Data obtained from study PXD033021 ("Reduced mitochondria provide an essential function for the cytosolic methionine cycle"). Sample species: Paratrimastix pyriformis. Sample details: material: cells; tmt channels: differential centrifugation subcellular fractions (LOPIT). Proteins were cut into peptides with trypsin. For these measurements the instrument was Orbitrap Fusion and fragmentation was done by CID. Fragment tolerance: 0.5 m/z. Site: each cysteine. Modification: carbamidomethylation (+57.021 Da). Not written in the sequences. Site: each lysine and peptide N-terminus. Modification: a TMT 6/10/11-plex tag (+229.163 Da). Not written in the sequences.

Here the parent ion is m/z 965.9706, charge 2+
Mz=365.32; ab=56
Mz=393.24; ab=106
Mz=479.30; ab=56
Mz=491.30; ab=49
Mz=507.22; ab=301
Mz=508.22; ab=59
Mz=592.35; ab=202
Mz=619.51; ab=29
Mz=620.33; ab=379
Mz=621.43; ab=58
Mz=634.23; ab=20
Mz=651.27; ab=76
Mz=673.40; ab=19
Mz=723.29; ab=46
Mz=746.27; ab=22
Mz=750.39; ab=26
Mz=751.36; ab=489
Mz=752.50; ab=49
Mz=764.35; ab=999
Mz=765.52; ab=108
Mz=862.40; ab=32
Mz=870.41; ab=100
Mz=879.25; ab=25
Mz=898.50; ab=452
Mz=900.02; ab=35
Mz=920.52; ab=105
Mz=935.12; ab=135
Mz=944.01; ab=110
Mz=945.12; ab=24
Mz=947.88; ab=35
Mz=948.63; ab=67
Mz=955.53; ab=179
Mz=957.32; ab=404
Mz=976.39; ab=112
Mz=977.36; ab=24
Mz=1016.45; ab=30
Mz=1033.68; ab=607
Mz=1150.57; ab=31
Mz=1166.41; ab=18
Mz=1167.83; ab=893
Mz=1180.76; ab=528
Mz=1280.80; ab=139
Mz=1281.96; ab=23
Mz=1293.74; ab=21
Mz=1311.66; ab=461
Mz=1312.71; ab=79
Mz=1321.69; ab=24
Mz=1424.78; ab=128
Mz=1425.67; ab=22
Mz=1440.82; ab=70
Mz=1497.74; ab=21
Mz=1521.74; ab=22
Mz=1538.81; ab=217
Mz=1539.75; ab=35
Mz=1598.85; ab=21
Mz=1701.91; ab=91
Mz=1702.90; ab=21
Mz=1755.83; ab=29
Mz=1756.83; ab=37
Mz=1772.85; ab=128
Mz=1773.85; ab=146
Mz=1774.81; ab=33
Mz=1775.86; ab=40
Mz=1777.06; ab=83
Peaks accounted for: 491.30: y5, 651.27: y6 +C, 764.35: y7 +I, 976.39: y9 +PD, 1033.68: y10 +G, 1180.76: y11 +F, 1311.66: y12 +M, 1424.78: y13 +I, 1538.81: y14 +N, 393.24: b1 +Y, 507.22: b2 +N, 620.33: b3 +I, 751.36: b4 +M, 898.50: b5 +F, 955.53: b6 +G, 1167.83: b8 +PD, 1280.80: b9 +I, 1440.82: b10 +C, 1497.74: b11 +G, 1598.85: b12 +T, 1756.83: b14 +GT, 634.23: y6-NH3, 746.27: y7-H2O, 862.40: y8-NH3, 1016.45: y10-NH3, 1293.74: y12-H2O, 1521.74: y14-NH3, 1150.57: b8-NH3, 365.32: a1, 479.30: a2, 592.35: a3, 870.41: a5, 957.32: precursor-H2O++, 508.22: b2 isotope, 621.43: b3 isotope, 752.50: b4 isotope, 765.52: y7 isotope, 977.36: y9 isotope, 1281.96: b9 isotope, 1312.71: y12 isotope, 1425.67: y13 isotope, 1539.75: y14 isotope
Rank 1: YNIMFGPDICGTGTR
Confidence in the match: confident
Calculated mass: 1929.9280 Da | Intensity explained: 86% | Backbone bonds with an ion: 12 of 14 | Protein: Calnexin 1 (PAPYR_8154, A0ABQ8UFE8) | Location: 167-181